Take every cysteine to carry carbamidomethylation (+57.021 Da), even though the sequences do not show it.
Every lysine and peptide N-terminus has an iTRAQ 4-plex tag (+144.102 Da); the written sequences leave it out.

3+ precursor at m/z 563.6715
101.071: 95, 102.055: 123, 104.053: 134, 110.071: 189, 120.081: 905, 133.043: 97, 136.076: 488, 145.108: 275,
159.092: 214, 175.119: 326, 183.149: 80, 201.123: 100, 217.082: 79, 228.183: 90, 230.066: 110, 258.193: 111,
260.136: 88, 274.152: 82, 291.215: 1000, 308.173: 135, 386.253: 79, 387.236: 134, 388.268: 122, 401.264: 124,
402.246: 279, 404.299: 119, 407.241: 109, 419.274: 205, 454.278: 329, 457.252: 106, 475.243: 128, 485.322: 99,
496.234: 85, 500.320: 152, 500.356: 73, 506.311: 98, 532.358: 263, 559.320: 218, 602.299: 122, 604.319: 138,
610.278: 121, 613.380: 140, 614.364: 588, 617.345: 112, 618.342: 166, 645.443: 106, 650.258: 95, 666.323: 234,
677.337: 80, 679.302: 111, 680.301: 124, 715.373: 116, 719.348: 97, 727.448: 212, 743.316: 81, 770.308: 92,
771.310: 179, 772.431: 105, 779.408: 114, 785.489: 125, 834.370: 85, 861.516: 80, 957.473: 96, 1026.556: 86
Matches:
1. EILNLTSELLQK	near certain, 99%
Elemental formula: C70[13C]6H133N17[15N]2O23; Calculated mass: 1687.9964 Da; Matched intensity: 34%; Bond coverage: 10 of 11; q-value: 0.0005; From protein: Actin-histidine N-methyltransferase (Setd3, Q91WC0); Residues: 24-35; Organism: Mus musculus; Observed mass: 1687.993 Da
Fragment ions: y1 291.22, y2 419.27, y3 532.36, y4 645.44, y6 861.52, b1 274.15, b2 387.24, b3 500.32, b4 614.36, b5 727.45, y2-H2O 401.26, y2-NH3 402.25, b8-H2O 1026.56, immonium Q 101.07, immonium E 102.06, tag ion 145.11

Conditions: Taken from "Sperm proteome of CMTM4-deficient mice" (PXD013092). Sample source (organism): Mus musculus. Experimental condition: material: sperm; itraq mix: Cmtm4 knockout and wild type. The peptides come from proteins digested with trypsin. For these measurements the instrument was Q Exactive.